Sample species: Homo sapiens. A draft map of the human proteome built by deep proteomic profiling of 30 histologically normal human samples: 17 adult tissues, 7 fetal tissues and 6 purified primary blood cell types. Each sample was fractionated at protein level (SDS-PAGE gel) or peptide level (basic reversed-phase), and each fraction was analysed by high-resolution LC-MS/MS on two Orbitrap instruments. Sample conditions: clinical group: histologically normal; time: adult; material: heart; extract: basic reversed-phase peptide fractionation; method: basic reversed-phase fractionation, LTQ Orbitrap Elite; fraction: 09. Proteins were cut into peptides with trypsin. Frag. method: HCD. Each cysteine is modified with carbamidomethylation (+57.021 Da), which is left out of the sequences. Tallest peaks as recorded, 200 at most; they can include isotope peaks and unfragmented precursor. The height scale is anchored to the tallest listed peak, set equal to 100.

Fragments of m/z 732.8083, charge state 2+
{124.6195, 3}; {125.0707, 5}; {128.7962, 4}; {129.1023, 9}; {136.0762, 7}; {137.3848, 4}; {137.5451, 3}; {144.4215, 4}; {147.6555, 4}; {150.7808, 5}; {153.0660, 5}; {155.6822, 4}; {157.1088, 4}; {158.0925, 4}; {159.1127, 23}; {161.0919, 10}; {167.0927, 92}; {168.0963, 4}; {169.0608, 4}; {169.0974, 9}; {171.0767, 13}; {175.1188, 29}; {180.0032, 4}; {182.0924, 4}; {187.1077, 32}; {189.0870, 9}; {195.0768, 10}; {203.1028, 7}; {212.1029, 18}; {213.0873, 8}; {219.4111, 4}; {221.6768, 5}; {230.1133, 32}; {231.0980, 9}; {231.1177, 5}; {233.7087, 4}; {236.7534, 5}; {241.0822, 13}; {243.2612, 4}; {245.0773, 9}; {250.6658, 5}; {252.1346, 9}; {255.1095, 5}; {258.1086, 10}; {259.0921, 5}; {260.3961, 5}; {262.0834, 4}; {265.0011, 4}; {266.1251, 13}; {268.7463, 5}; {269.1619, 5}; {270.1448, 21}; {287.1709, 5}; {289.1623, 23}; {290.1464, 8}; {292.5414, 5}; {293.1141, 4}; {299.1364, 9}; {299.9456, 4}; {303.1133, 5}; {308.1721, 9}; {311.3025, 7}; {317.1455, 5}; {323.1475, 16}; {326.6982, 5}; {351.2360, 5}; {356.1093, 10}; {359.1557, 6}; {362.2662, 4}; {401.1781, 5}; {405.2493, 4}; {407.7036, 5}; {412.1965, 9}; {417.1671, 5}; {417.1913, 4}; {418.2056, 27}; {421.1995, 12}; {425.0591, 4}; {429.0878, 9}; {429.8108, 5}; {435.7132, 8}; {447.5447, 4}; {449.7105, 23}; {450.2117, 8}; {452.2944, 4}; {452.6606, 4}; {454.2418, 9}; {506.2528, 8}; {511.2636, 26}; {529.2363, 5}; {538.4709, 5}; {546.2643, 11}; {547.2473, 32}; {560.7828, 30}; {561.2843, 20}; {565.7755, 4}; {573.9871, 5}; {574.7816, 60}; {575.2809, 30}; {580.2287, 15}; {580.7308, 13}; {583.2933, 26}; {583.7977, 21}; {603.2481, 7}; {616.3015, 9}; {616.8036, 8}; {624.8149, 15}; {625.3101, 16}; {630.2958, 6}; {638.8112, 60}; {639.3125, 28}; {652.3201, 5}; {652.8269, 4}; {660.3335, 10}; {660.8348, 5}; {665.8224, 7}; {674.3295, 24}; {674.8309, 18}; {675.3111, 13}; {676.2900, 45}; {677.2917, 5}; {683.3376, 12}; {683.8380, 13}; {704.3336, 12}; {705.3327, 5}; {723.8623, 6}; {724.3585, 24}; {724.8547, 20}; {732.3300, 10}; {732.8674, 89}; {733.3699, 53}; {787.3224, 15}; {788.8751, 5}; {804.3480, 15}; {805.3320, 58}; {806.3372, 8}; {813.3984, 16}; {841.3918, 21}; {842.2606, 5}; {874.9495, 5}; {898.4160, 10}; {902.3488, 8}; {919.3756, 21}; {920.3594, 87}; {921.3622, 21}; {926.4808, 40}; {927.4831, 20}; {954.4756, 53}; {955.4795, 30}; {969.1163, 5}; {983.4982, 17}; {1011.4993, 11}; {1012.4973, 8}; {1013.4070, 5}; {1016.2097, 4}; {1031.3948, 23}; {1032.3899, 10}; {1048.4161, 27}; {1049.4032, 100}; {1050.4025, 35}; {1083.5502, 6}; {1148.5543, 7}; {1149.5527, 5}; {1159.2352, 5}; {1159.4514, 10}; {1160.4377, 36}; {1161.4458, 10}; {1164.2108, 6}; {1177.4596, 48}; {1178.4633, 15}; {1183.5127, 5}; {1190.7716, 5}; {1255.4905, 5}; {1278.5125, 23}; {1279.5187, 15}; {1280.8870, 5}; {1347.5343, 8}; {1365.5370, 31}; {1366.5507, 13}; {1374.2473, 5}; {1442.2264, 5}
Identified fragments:
y1	175.1188
y2	289.1623
y3	418.2056
y4	547.2473
y5	676.2900
y6	805.3320
y7	920.3594
y8	1049.4032
y9	1177.4596
y10	1278.5125
y11	1365.5370
b2	187.1077
y1-H2O	157.1088
y1-NH3	158.0925
y3-NH3	401.1781
y4-H2O	529.2363
y6-H2O	787.3224
y7-H2O	902.3488
y8-H2O	1031.3948
y9-H2O	1159.4514
y9-NH3	1160.4377
y9-H2O++	580.2287
y11-H2O	1347.5343
b2-H2O	169.0974
b3-H2O	270.1448
a2	159.1127
STQ-H2O internal	299.1364
STQ internal	317.1455
TQE internal	359.1557
y9-H2O++ M+1	580.7308
y5 M+1	677.2917
y6 M+1	806.3372
y7 M+1	921.3622
y8-H2O M+1	1032.3899
y8 M+1	1050.4025
y9-NH3 M+1	1161.4458
y9 M+1	1178.4633
y10 M+1	1279.5187
y11 M+1	1366.5507
Leading candidate: VSTQEDEEQ[+0.9840]ENR - fairly high, 95%
Mods: deamidation on Q9
Molecular formula: C56H89N17O29
Monoisotopic mass: 1463.6012 Da
Error: +0.6 ppm
Share of listed intensity explained: 34%
Cleavages seen: 11 of 11
Organism: Homo sapiens
Order not fixed by the main ion series: none